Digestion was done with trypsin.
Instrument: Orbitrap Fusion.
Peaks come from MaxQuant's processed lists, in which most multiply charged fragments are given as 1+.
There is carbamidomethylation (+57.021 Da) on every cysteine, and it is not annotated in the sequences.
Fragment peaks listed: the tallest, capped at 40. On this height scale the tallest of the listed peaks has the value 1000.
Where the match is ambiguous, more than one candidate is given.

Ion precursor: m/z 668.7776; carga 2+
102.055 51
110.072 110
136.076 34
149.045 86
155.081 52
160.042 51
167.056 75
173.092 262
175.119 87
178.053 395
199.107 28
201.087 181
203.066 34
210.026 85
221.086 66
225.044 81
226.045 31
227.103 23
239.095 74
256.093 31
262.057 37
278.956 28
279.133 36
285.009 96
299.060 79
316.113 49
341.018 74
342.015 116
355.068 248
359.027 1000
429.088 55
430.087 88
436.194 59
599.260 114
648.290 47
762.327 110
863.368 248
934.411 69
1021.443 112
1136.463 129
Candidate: TPSECSYYSSR, 0.90
Modified residues: only the fixed ones; Theoretical neutral mass: 1335.5401 Da; Protein: Leucine-rich repeat flightless-interacting protein 2 (LRRFIP2, Q9Y608); Location: 219-229; Neutral mass: 1335.541 Da; Order not shown by the fragments: T1-P2, S3-C5, S6-S10
Explained peaks:
102.055  E immonium
136.076  Y immonium
175.119  y_1
199.107  b_2
762.327  y_6